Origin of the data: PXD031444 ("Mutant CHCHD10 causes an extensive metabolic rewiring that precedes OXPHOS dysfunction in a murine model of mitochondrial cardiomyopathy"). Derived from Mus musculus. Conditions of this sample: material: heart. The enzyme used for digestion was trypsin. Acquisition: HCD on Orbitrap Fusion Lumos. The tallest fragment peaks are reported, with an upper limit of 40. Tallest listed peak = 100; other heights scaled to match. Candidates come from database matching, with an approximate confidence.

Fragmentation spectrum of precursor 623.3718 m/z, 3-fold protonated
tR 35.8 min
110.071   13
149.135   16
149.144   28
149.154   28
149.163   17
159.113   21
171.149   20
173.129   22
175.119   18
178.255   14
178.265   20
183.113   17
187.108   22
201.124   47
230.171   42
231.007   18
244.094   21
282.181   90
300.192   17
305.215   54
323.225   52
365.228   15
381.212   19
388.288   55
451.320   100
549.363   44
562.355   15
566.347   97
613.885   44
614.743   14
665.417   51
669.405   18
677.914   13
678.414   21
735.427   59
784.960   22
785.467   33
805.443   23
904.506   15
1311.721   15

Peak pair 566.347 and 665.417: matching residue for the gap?
gap=99.070; residue=valine (V); residue mass=99.068

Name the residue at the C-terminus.
Lysine, i.e. K.

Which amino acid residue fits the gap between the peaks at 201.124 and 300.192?
The difference is 99.068, which corresponds to valine (V), residue mass 99.068.

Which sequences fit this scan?
LSVVDQEK[TMTpro]VDK[TMTpro]
Match confidence: 0.99

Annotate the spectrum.
internal-SV-CO 159.11 | a2 173.13 | b2-H2O 183.11 | internal-SV 187.11 | b2 201.12 | internal-DQ 244.09 | b3-H2O 282.18 | b3 300.19 | cleaved tag 305.22 | y1 451.32 | y4²⁺ 549.36 | internal-EK[TMTpro] 562.36 | y2 566.35 | y5²⁺ 613.89 | y3 665.42 | y6-NH3²⁺ 669.41 | y6²⁺ 677.91 | y6²⁺ M+1 678.41 | y7²⁺ 735.43 | y8²⁺ 784.96 | y8²⁺ M+1 785.47 | internal-DQEK[TMTpro] 805.44

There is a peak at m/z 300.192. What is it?
That peak, m/z 300.192, is b3: the first 3 residues (LSV), charge 1+.

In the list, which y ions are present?
y1, y2, y3, y4, y5, y6, y7 and y8.